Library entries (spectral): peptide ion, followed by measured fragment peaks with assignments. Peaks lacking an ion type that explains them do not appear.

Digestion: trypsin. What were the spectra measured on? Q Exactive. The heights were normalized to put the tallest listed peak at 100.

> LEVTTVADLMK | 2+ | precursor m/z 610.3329
86.097 100 L/I immonium
102.055 11 E immonium
104.053 6 M immonium
129.102 14 y1-H2O
130.086 7 y1-NH3
147.113 15 y1
173.128 10 VT-CO internal
183.113 7 VT-H2O internal
201.123 17 VT internal
215.139 67 a2
229.118 6 EV internal
243.134 79 b2
278.153 8 y2
286.139 4 VAD internal
300.154 5 ADL internal
342.202 5 b3
387.186 3 TVAD internal
391.237 7 y3
506.267 7 y4
577.301 13 y5
676.368 10 y6
777.417 14 y7
878.464 21 y8
959.516 3 y9-H2O
977.534 18 y9
ID confidence: 99%

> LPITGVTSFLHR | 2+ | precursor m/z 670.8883
110.071 11 H immonium
120.081 16 F immonium
173.128 8 VT-CO internal
175.119 29 y1
183.149 100 a2
197.127 8 IT-H2O internal
201.124 10 VT internal
211.144 85 b2
215.139 8 IT internal
258.145 4 TGV internal
294.181 7 PIT-H2O internal
295.151 5 y2-NH3
306.217 4 b3-H2O
312.191 16 PIT internal
324.228 9 b3
369.213 8 PITG internal
458.755 2 y8^2
468.285 10 PITGV internal
509.277 10 y9^2
572.327 5 y4
605.337 11 y11-H2O^2
614.345 26 y11^2
659.361 13 y5
760.409 43 y6
859.474 14 y7
1000.521 5 y9-NH3
1017.547 91 y9
1130.630 33 y10
1227.682 5 y11
ID confidence: 99%

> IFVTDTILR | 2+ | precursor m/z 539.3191
86.097 100 L/I immonium
120.081 36 F immonium
173.128 1 VT-CO internal
175.119 8 y1
201.123 2 VT internal
219.149 5 FV-CO internal
233.165 46 a2
247.143 1 FV internal
261.160 24 b2
271.176 3 y2-NH3
401.285 1 y3
502.336 14 y4
617.360 5 y5
718.408 22 y6
799.462 1 y7-H2O
ID confidence: 99%

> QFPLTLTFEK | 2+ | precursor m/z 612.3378
86.097 94 L/I immonium
101.071 45 a1
102.055 9 E immonium
120.081 100 F immonium
129.103 25 y1-H2O
130.086 13 y1-NH3
147.113 27 y1
183.149 41 PL-CO internal
211.145 19 PL internal
215.139 10 LT internal
248.139 73 a2
258.124 26 b2-H2O
258.147 11 y2-H2O
276.131 15 b2
276.158 7 y2
294.180 13 PLT-H2O internal
312.193 14 PLT internal
356.161 9 b3-NH3
423.223 17 y3
465.770 6 y8-H2O^2
474.774 16 y8^2
524.274 23 y4
603.328 8 precursor-H2O^2
637.352 17 y5
738.404 39 y6
851.491 17 y7
948.539 53 y8
ID confidence: 99%